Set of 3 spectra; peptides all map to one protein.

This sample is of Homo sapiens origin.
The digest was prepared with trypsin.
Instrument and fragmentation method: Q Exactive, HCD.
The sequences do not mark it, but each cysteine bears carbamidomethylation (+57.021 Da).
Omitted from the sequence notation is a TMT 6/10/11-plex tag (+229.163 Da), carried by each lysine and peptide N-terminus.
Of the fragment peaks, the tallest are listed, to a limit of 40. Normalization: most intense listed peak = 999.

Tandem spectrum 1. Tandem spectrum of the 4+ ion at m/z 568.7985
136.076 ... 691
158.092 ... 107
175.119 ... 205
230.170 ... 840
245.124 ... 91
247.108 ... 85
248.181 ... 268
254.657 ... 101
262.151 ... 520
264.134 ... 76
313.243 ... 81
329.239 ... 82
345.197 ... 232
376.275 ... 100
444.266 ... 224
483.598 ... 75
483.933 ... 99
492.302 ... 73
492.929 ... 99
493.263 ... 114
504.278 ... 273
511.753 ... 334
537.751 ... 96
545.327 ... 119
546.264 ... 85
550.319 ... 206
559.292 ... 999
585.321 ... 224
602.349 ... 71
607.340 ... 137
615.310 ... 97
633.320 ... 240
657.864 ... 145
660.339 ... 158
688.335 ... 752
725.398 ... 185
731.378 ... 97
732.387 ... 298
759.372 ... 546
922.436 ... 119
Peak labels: 175.119 y1, 262.151 y2, 504.278 y4, 633.320 y5, 732.387 y6, 545.327 y7(2+), 602.349 y8(2+), 345.197 b1, 444.266 b2, 559.292 b3, 688.335 b4, 759.372 b5, 922.436 b6, 158.092 y1-17, 245.124 y2-17, 615.310 y5-18, 660.339 a4, 731.378 a5, 136.076 Y immonium, 230.170 intact tag
Match: DVDEAYM(+15.99)NKVELESR
How sure: fairly confident, 90%

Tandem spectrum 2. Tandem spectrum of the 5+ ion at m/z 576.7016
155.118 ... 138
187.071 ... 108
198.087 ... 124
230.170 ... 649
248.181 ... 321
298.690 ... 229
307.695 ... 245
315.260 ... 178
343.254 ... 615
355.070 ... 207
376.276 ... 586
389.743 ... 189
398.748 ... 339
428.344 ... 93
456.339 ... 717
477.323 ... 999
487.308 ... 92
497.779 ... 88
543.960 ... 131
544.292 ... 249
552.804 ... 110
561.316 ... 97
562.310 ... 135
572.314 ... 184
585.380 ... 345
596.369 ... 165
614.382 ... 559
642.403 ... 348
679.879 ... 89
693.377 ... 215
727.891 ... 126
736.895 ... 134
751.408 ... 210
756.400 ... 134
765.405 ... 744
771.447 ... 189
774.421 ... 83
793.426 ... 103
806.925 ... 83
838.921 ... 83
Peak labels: 376.276 y1, 477.323 y2, 614.382 y3, 307.695 y3(2+), 343.254 b1, 456.339 b2, 585.380 b3, 642.403 b4, 771.447 b5, 572.314 b8(2+), 693.377 b10(2+), 736.895 b11(2+), 765.405 b12(2+), 838.921 b13(2+), 596.369 y3-18, 298.690 y3-18(2+), 398.748 y5-18(2+), 727.891 b11-18(2+), 756.400 b12-18(2+), 315.260 a1, 428.344 a2, 187.071 internal EG, 230.170 intact tag
Match: LLEGEESRLESGM(+15.99)QNM(+15.99)SIHTK
How sure: fairly confident, 90%

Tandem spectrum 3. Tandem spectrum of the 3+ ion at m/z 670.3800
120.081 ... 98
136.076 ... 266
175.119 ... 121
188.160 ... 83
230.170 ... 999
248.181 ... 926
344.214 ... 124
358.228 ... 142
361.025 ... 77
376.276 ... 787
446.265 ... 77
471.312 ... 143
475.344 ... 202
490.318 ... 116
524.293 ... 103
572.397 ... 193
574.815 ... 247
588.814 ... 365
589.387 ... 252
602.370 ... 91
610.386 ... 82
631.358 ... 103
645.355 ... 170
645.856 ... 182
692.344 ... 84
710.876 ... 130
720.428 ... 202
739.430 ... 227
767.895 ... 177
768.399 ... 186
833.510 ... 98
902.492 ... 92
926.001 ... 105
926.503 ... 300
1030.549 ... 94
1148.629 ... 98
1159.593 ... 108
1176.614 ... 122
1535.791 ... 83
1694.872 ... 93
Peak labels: 376.276 y1, 475.344 y2, 589.387 y3, 720.428 y4, 833.510 y5, 358.228 b1, 471.312 b2, 524.293 b6(2+), 1176.614 b7, 588.814 b7(2+), 645.355 b8(2+), 710.876 b9(2+), 767.895 b10(2+), 610.386 b3-17, 739.430 b4-17, 902.492 b5-17, 1030.549 b6-17, 1159.593 b7-17, 1148.629 a7, 136.076 Y immonium, 230.170 intact tag, 645.856 b8(2+) isotope, 768.399 b10(2+) isotope
Match: QLREYQELMNVK
How sure: confident, 99%

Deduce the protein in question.
Keratin, type II cytoskeletal 8 (KRT8, P05787).

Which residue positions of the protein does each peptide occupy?
DVDEAYMNKVELESR (199-213), QLREYQELMNVK (370-381), LLEGEESRLESGMQNMSIHTK (394-414).

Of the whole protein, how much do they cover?
Coverage = 48/483 residues = 10%.